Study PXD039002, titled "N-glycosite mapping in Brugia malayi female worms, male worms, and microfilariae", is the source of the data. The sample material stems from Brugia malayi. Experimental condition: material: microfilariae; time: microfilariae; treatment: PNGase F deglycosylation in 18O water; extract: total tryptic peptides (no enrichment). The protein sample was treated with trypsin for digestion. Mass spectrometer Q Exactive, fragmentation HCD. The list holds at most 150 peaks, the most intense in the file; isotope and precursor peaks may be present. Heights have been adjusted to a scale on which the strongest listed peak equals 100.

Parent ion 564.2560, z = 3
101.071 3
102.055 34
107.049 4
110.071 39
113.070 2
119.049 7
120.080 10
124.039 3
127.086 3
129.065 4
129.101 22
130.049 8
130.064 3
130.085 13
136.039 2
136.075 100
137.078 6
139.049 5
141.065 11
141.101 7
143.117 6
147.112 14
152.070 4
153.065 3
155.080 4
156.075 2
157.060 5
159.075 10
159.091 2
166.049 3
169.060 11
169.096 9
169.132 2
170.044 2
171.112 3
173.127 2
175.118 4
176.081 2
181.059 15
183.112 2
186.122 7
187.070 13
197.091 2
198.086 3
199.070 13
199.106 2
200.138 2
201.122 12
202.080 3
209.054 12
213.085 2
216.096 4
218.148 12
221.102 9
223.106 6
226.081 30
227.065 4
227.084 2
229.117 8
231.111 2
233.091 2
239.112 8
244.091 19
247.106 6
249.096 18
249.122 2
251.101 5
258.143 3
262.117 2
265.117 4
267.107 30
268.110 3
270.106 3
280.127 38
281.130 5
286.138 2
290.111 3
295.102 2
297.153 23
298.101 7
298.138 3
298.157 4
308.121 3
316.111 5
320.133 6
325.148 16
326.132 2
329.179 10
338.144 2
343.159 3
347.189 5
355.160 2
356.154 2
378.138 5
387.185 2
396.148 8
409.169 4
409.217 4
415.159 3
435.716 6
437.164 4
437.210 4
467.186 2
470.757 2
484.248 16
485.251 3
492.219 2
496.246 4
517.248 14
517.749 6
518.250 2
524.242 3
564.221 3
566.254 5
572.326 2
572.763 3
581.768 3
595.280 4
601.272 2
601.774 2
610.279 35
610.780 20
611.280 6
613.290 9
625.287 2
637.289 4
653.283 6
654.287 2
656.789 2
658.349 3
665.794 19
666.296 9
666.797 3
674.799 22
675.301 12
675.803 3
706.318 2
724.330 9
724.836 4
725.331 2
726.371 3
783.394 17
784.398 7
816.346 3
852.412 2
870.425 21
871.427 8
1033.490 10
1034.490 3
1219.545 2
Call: ENVEGEYSGLEHEAK 0.99
Modifications: none
Elemental formula: C71H107N19O29
Error: -1.2 ppm
Backbone bonds with an ion: 13 of 14
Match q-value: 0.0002
Residues the ladder does not order: E1-N2
Identified fragments: Imm-Y 136.075, Imm-H 110.071, y11++ 610.279, a1 102.055, b2-H2O 226.081, internal EH 267.107, y12++ 674.799, y1-H2O 129.101, y8 870.425, y11++ iso1 610.780, y12-H2O++ 665.794, b2 244.091, internal EH-H2O 249.096, y7 783.394, b3-H2O 325.148, y4 484.248, y1 147.112, y9++ 517.248, internal EG 187.070, y1-NH3 130.085, y2-NH3 201.122, y12++ iso1 675.301, y2 218.148, internal EG-H2O 169.060, internal EG-CO 159.075, y9 1033.490, y3-H2O 329.179, y5 613.290, y13++ 724.330, y12-H2O++ iso1 666.296, y8 iso1 871.427, internal VE 229.117, internal EH-CO 239.112, internal EHE 396.148, y7 iso1 784.398, internal EGE-H2O 298.101, y9++ iso1 517.749, internal GL-CO 143.117, internal HEA-H2O 320.133, y8++ 435.716, internal YS-CO 223.106, y11++ iso2 611.280, Imm-Y iso1 137.078, internal YS 251.101, internal EHE-H2O 378.138, y3 347.189, internal EGE 316.111, y13++ iso1 724.836, a2 216.096, y5-H2O 595.280, b2-NH3 227.065, internal GLEH 437.210, internal GEYS 437.164, y9 iso1 1034.490, y12-H2O++ iso2 666.797, y10++ 581.768, internal SGL 258.143, y12++ iso2 675.803, internal YSG 308.121, internal GL 171.112, internal EH iso1 268.110, internal YSG-H2O 290.111, y4 iso1 485.251, y10-H2O++ 572.763, y6 726.371, b3 343.159, b2-H2O iso1 227.084, internal HEA 338.144, internal VEG 286.138, b3-NH3 326.132, y8-H2O 852.412, y13++ iso2 725.331, y9++ iso2 518.250, internal SGLE 387.185, y11 1219.545, y11-H2O++ 601.272, y2-H2O 200.138, internal YS-H2O 233.091, internal EHEA 467.186, y11-H2O++ iso1 601.774